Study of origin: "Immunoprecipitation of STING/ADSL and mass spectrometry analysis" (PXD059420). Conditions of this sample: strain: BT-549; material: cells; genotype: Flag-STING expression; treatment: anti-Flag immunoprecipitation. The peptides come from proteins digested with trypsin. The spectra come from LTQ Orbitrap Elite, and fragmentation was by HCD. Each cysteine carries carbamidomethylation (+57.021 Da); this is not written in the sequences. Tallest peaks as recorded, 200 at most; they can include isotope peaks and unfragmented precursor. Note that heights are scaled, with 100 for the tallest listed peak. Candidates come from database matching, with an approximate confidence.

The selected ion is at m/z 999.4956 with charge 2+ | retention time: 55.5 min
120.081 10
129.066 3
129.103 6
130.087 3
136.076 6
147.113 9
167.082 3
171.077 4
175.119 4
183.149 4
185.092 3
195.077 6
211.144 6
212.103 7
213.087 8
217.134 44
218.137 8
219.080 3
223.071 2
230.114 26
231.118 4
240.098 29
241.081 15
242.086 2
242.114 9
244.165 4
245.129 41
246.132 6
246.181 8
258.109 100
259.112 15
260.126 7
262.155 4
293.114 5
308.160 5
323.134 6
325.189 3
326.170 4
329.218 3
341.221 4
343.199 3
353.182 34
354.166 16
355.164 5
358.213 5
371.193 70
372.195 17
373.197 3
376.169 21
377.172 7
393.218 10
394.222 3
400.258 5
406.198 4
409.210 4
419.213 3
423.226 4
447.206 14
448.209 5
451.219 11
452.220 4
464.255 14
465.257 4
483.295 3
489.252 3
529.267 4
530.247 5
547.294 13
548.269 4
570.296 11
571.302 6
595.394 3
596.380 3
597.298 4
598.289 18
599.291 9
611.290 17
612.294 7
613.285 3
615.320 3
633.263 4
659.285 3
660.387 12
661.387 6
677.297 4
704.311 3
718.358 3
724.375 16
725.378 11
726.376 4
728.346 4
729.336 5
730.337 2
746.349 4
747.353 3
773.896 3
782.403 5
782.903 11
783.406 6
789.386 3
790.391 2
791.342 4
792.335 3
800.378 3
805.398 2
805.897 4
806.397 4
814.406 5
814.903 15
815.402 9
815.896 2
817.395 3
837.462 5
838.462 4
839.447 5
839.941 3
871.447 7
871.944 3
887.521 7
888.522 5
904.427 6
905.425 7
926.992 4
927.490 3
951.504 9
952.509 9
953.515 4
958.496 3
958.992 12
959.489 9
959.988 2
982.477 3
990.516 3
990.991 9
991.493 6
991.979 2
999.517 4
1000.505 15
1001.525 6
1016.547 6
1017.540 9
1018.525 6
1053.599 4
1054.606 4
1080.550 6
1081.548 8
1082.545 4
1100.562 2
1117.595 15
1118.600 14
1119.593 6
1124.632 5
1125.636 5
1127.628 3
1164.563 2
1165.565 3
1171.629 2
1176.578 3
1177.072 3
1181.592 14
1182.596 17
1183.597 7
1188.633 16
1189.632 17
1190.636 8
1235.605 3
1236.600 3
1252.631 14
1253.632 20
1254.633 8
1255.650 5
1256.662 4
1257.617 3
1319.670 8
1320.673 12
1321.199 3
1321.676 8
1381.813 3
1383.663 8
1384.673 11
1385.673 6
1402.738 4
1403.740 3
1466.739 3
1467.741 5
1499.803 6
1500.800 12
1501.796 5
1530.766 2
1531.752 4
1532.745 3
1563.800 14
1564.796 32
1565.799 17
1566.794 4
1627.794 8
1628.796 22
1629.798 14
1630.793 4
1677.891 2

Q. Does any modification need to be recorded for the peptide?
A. Yes. Modification entry: oxidation on M13 and oxidation on M15.

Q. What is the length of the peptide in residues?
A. Length: 17 residues.

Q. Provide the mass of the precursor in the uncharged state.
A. 1996.977 Da. Working: subtract the proton mass 1.00728 from the m/z, then multiply by 2.

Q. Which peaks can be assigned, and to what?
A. 147.11 (y1 +K), 246.18 (y2 +V), 393.22 (y3 +M[Oxidation]), 464.26 (y4 +A), 611.29 (y5 +M[Oxidation]), 724.38 (y6 +I), 837.46 (y7 +I), 951.50 (y8 +N), 1080.55 (y9 +E), 1181.59 (y10 +T), 1252.63 (y11 +A), 1383.66 (y12 +M), 1627.79 (y14 +PF), 814.41 (y14++), 258.11 (b2 +QE), 371.19 (b3 +L), 615.32 (b5 +PF), 746.35 (b6 +M), 817.40 (b7 +A), 129.10 (y1-H2O), 130.09 (y1-NH3), 329.22 (y3-CH4SO), 400.26 (y4-CH4SO), 547.29 (y5-CH4SO), 1016.55 (y9-CH4SO), 1117.60 (y10-CH4SO), 1164.56 (y10-NH3), 1188.63 (y11-CH4SO), 1235.61 (y11-NH3), 1319.67 (y12-CH4SO), 1466.74 (y13-CH4SO), 1563.80 (y14-CH4SO), 782.40 (y14-CH4SO++), 805.40 (y14-H2O++), 240.10 (b2-H2O), 241.08 (b2-NH3), 353.18 (b3-H2O), 354.17 (b3-NH3), 451.22 (b4-NH3), 597.30 (b5-H2O), 598.29 (b5-NH3), 728.35 (b6-H2O), 729.34 (b6-NH3), 230.11 (a2), 343.20 (a3), 718.36 (a6), 990.99 (prec-NH3++), 183.15 (LP-CO internal), 211.14 (LP internal), 217.13 (PF-CO internal), 219.08 (M[Oxidation]A internal), 245.13 (PF internal), 341.22 (NII internal), 358.21 (LPF internal), 376.17 (PFM internal), 447.21 (PFMA internal), 489.25 (LPFM internal), 677.30 (PFMATE internal), 120.08 (imm F), 218.14 (PF-CO internal isotope), 231.12 (a2 isotope), 242.09 (b2-NH3 isotope), 246.13 (PF internal isotope), 259.11 (b2 isotope), 372.20 (b3 isotope), 373.20 (b3 2nd isotope), 377.17 (PFM internal isotope), 394.22 (y3 isotope), 448.21 (PFMA internal isotope), 452.22 (b4-NH3 isotope), 465.26 (y4 isotope), 599.29 (b5-NH3 isotope), 612.29 (y5 isotope), 725.38 (y6 isotope), 726.38 (y6 2nd isotope), 730.34 (b6-NH3 isotope), 747.35 (b6 isotope), 805.90 (y14-H2O++ isotope), 806.40 (y14-H2O++ 2nd isotope), 838.46 (y7 isotope), 952.51 (y8 isotope), 953.52 (y8 2nd isotope), 991.49 (prec-NH3++ isotope), 1081.55 (y9 isotope), 1082.55 (y9 2nd isotope), 1118.60 (y10-CH4SO isotope), 1165.57 (y10-NH3 isotope), 1182.60 (y10 isotope), 1183.60 (y10 2nd isotope), 1189.63 (y11-CH4SO isotope), 1190.64 (y11-CH4SO 2nd isotope), 1236.60 (y11-NH3 isotope), 1253.63 (y11 isotope), 1254.63 (y11 2nd isotope), 1320.67 (y12-CH4SO isotope), 1321.68 (y12-CH4SO 2nd isotope), 1384.67 (y12 isotope), 1385.67 (y12 2nd isotope)

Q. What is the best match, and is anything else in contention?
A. QELPFMATENIIM[Oxidation]AM[Oxidation]VK [99%]

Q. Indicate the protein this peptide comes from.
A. Adenylosuccinate lyase (ADSL, P30566), residues 375 to 391.

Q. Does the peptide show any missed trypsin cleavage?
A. Zero missed sites.